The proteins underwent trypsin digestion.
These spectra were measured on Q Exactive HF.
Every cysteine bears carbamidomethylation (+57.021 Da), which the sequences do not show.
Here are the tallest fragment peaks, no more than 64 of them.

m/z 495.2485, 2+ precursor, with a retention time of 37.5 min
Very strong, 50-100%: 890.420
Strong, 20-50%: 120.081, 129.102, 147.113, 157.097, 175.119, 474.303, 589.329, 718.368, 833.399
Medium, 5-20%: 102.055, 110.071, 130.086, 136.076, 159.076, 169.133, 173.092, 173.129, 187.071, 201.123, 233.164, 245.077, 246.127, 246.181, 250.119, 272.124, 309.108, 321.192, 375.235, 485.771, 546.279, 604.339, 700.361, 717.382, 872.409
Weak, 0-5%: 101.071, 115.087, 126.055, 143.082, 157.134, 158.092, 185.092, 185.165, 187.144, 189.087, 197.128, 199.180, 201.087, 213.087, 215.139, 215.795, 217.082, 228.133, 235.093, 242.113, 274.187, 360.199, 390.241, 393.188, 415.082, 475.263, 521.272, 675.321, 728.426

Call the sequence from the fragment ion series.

The uncharged mass of the precursor at m/z 495.2485 (2+) is 988.482 Da.

y series, C-terminal residue first, counted from water plus a proton (19.018):
y1 175.119: +156.101 = R
y2 274.187: +99.068 = V
y3 375.235: +101.048 = T
y4 474.303: +99.068 = V
y5 589.329: +115.026 = D
y6 718.368: +129.039 = E
y7 833.399: +115.031 = D
y8 890.420: +57.021 = G
Remainder from the last y ion to MH+: 99.07 = V

Series: b; read from: N-terminus; start: a proton (1.007):
b ion 157.097: +156.090 = a gap, perhaps R, or G + V
b ion 272.124: +115.027 = D

VGDEDVTVR matches; calculated mass 988.483 Da.

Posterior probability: 99%
Peak identities: 175.12 is y1, 274.19 is y2, 375.24 is y3, 474.30 is y4, 589.33 is y5, 718.37 is y6, 833.40 is y7, 890.42 is y8, 157.10 is b2, 272.12 is b3, 158.09 is y1-NH3, 700.36 is y6-H2O, 872.41 is y8-H2O, 129.10 is a2, 173.13 is int VT-CO, 201.12 is int VT, 217.08 is int DE-CO, 245.08 is int DE, 102.06 is imm. E